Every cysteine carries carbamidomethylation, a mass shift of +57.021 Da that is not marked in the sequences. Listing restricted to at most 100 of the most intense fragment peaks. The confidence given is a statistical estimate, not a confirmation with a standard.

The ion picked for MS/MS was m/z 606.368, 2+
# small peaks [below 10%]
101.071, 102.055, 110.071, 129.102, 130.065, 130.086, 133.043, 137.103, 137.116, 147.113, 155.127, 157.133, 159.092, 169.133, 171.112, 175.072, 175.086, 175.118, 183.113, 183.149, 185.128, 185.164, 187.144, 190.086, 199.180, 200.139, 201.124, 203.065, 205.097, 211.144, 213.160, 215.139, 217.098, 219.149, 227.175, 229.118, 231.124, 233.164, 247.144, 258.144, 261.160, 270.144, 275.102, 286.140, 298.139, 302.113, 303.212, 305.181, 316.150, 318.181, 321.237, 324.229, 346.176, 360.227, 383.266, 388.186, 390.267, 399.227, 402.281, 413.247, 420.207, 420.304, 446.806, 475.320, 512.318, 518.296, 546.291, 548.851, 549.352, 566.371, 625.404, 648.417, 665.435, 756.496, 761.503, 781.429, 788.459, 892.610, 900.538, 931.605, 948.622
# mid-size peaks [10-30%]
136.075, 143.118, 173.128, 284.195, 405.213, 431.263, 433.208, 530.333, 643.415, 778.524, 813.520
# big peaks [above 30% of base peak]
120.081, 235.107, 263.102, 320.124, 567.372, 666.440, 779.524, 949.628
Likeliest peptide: DFGLLVFVR[Label:13C(6)15N(4)]K[Label:13C(6)15N(2)] (99%)
Modified residues: a heavy SILAC label on R9 and a heavy SILAC label on K10; Theoretical neutral mass: 1210.7193 Da; Intensity explained: 71%; Backbone bonds with an ion: 9 of 9; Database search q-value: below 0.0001; Source protein: DNA-dependent protein kinase catalytic subunit (PRKDC, P78527); Location: 62-71; Neutral mass: 1210.721 Da
Labelled peaks:
120.081 imm(F)
137.116 y1-H2O
143.118 GL-CO internal
155.127 y1
171.112 GL internal
185.164 LV-CO internal
199.180 LL-CO internal
205.097 FG internal
213.160 LV internal
219.149 VF-CO internal
227.175 LL internal
235.107 a2
247.144 VF internal
263.102 b2
284.195 GLL internal
302.113 b3-H2O
318.181 FGL internal
320.124 b3
321.237 y2
360.227 LVF internal
383.266 GLLV internal
390.267 y6++
405.213 a4
420.304 y3
431.263 FGLL internal
433.208 b4
446.806 y7++
475.320 y8++
512.318 VFVR[Label:13C(6)15N(4)] internal
518.296 a5
546.291 b5
548.851 y9++
567.372 y4
666.440 y5
779.524 y6
892.610 y7
949.628 y8

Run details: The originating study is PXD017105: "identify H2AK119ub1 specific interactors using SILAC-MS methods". This sample is of Homo sapiens origin. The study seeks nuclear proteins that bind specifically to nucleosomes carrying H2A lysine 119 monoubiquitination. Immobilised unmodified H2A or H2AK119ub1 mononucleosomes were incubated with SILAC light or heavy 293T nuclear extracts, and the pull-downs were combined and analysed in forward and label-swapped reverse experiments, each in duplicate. Cleaved with trypsin. For these measurements the instrument was Q Exactive and fragmentation was done by HCD.